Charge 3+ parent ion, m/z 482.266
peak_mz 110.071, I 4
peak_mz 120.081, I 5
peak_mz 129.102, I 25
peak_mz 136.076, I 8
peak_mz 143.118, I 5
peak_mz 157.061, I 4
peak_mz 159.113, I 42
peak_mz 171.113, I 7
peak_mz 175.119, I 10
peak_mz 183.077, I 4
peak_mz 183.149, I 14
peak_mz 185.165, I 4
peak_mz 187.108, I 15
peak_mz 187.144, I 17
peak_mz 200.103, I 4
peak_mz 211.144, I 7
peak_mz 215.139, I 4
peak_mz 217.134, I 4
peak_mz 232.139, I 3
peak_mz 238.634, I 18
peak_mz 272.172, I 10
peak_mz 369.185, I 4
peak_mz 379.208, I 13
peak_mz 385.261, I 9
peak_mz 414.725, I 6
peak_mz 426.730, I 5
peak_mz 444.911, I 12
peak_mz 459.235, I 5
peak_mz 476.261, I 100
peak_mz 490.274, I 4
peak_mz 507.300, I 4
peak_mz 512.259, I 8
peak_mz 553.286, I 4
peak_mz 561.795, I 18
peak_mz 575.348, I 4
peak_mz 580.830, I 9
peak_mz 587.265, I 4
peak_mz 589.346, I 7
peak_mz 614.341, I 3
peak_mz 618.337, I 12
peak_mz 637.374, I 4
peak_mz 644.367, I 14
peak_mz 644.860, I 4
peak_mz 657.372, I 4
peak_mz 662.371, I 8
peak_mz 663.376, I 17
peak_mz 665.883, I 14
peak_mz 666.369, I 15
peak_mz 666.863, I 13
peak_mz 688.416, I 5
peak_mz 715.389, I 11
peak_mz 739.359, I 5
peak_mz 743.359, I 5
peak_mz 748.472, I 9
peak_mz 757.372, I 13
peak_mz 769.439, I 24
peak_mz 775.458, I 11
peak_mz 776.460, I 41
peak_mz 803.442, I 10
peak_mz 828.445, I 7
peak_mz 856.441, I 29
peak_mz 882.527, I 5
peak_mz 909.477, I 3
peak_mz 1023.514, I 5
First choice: LGVDEKDVIPFGR (confident)
Mods: none | Elemental formula: C65H105N17O20 | Calculated monoisotopic mass: 1443.7722 Da | Explained intensity: 34% | Cleavages seen: 8 of 12 | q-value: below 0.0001 | Protein: Formate--tetrahydrofolate ligase (fhs, B2UN63) | Residues: 30-42 | Neutral mass: 1443.776 Da | Stretches of unproven order: L1-G2, V3-K6
Matched peaks:
peak_mz 110.071, I 4, label ?
peak_mz 120.081, I 5, label Imm-F
peak_mz 129.102, I 25, label ?
peak_mz 136.076, I 8, label ?
peak_mz 143.118, I 5, label a2
peak_mz 157.061, I 4, label ?
peak_mz 159.113, I 42, label ?
peak_mz 171.113, I 7, label b2
peak_mz 175.119, I 10, label y1
peak_mz 183.077, I 4, label ?
peak_mz 183.149, I 14, label ?
peak_mz 185.165, I 4, label ?
peak_mz 187.108, I 15, label ?
peak_mz 187.144, I 17, label ?
peak_mz 200.103, I 4, label ?
peak_mz 211.144, I 7, label ?
peak_mz 215.139, I 4, label ?
peak_mz 217.134, I 4, label ?
peak_mz 232.139, I 3, label y2
peak_mz 238.634, I 18, label y4 2+
peak_mz 272.172, I 10, label ?
peak_mz 369.185, I 4, label ?
peak_mz 379.208, I 13, label y3
peak_mz 385.261, I 9, label ?
peak_mz 414.725, I 6, label ?
peak_mz 426.730, I 5, label ?
peak_mz 444.911, I 12, label ?
peak_mz 459.235, I 5, label y4-NH3
peak_mz 476.261, I 100, label y4
peak_mz 490.274, I 4, label ?
peak_mz 507.300, I 4, label ?
peak_mz 512.259, I 8, label ?
peak_mz 553.286, I 4, label ?
peak_mz 561.795, I 18, label ?
peak_mz 575.348, I 4, label ?
peak_mz 580.830, I 9, label ?
peak_mz 587.265, I 4, label ?
peak_mz 589.346, I 7, label y5
peak_mz 614.341, I 3, label ?
peak_mz 618.337, I 12, label ?
peak_mz 637.374, I 4, label ?
peak_mz 644.367, I 14, label ?
peak_mz 644.860, I 4, label ?
peak_mz 657.372, I 4, label ?
peak_mz 662.371, I 8, label ?
peak_mz 663.376, I 17, label ?
peak_mz 665.883, I 14, label ?
peak_mz 666.369, I 15, label ?
peak_mz 666.863, I 13, label ?
peak_mz 688.416, I 5, label y6
peak_mz 715.389, I 11, label ?
peak_mz 739.359, I 5, label b7-H2O
peak_mz 743.359, I 5, label ?
peak_mz 748.472, I 9, label ?
peak_mz 757.372, I 13, label b7
peak_mz 769.439, I 24, label ?
peak_mz 775.458, I 11, label ?
peak_mz 776.460, I 41, label ?
peak_mz 803.442, I 10, label y7
peak_mz 828.445, I 7, label a8
peak_mz 856.441, I 29, label b8
peak_mz 882.527, I 5, label ?
peak_mz 909.477, I 3, label ?
peak_mz 1023.514, I 5, label ?

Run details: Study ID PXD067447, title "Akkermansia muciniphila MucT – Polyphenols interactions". The biological material was derived from Akkermansia muciniphila ATCC BAA-835. Sample details: strain: MucT (ATCC BAA-835); material: cells; medium: basal medium; treatment: vehicle control; time: 12 h. The sample was digested using trypsin. Note that the data were acquired on Orbitrap Exploris 480 with HCD fragmentation.